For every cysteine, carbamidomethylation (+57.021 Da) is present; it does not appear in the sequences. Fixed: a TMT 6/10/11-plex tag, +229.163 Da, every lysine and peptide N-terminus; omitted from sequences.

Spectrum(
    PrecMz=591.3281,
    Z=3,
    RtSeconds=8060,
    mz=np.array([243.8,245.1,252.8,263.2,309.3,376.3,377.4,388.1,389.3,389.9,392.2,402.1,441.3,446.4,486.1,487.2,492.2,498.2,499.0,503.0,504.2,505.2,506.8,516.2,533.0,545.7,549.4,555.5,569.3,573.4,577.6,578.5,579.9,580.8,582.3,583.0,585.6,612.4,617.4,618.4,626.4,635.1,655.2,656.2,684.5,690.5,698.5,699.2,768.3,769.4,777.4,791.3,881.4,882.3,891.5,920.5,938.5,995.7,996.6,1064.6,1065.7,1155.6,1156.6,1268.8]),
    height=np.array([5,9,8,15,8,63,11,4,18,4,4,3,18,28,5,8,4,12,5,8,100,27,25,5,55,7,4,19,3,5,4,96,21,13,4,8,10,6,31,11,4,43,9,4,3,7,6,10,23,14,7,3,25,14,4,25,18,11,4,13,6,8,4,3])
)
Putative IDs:
- MMYLLNCLQK 99%
PTMs: only the fixed ones | Calculated monoisotopic mass: 1770.9600 Da | Mass error: +1.4 ppm | Bonds covered: 8 of 9 | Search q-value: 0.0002 | Protein: RNA helicase (PAPYR_702, A0ABQ8UW72) | Residues: 424-433 | Taxon: Paratrimastix pyriformis | Measured neutral mass: 1770.962 Da | Stretches of unproven order: M1-M2
What each peak is: 504.2 (y2); 578.5 (b7++); 376.3 (y1); 635.1 (b8++); 617.4 (y3); 446.4 (y5++); 505.2 (y2 M+1); 881.4 (b5); 768.3 (b4); 441.3 (b5++); 389.3 (y4++); 882.3 (b5 M+1); 769.4 (b4 M+1); 498.2 (b6++); 377.4 (y1 M+1); 618.4 (y3 M+1); 995.7 (b6); 585.6 (prec-H2O+++); 699.2 (b9++); 655.2 (b3); 503.0 (y6++); 252.8 (y2++); 487.2 (y2-NH3); 1155.6 (b7); 309.3 (y3++); 777.4 (y4); 492.2 (b2); 891.5 (y5); 656.2 (b3 M+1); 996.6 (b6 M+1); 1156.6 (b7 M+1); 569.3 (b7-H2O++); 1268.8 (b8)

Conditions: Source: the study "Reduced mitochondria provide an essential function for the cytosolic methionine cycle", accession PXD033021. The sample derives from Paratrimastix pyriformis. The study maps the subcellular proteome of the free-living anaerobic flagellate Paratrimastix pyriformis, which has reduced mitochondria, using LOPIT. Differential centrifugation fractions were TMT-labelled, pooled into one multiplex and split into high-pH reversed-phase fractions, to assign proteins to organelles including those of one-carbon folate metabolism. The sample: material: cells; tmt channels: differential centrifugation subcellular fractions (LOPIT). Protease: trypsin. Data were collected with CID fragmentation on Orbitrap Fusion. Fragment m/z values are accurate only to about 0.5.